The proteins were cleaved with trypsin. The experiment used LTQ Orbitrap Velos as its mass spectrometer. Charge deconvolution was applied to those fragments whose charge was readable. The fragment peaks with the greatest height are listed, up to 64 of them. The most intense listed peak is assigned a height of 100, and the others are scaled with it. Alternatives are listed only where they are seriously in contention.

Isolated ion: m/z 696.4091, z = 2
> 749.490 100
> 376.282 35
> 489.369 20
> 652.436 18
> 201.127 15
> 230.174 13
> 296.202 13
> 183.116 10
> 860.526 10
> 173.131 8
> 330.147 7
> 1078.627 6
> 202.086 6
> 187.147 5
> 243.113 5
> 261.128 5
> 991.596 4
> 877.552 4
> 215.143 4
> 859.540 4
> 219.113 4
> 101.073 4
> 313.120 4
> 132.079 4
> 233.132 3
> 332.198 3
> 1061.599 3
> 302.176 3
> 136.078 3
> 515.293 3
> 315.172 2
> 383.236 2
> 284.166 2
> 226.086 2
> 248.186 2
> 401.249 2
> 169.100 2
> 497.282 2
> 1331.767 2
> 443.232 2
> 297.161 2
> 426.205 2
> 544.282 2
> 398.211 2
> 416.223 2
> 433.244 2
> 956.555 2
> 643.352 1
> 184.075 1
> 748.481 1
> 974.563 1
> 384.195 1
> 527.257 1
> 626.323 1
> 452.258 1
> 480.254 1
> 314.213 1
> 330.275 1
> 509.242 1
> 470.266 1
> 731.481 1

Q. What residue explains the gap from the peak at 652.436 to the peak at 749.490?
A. The residue mass of proline (P) is 97.053, which matches the gap of 97.054.

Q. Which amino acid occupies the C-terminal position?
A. Lysine (K)

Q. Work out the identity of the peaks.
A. 376.282: y1 +K[TMT6plex] | 489.369: y2 +I | 652.436: y3 +Y | 749.490: y4 +P | 877.552: y5 +Q | 991.596: y6 +N | 1078.627: y7 +S | 201.127: b2 +VT | 314.213: b3 +L | 401.249: b4 +S | 515.293: b5 +N | 643.352: b6 +Q | 731.481: y4-H2O | 860.526: y5-NH3 | 974.563: y6-NH3 | 1061.599: y7-NH3 | 183.116: b2-H2O | 296.202: b3-H2O | 383.236: b4-H2O | 497.282: b5-H2O | 626.323: b6-NH3 | 173.131: a2 | 184.075: int. SN-H2O | 187.147: int. TL-CO | 202.086: int. SN | 215.143: int. TL | 233.132: int. PY-CO | 243.113: int. NQ | 261.128: int. PY | 284.166: int. TLS-H2O | 297.161: int. LSN-H2O | 302.176: int. TLS | 315.172: int. LSN | 330.147: int. SNQ | 416.223: int. TLSN | 443.232: int. LSNQ | 101.073: Imm-Q | 136.078: Imm-Y | 230.174: whole tag

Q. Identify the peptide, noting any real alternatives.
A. VTLSNQPYIK[TMT6plex]
Estimated confidence: 99%
Other possibilities: -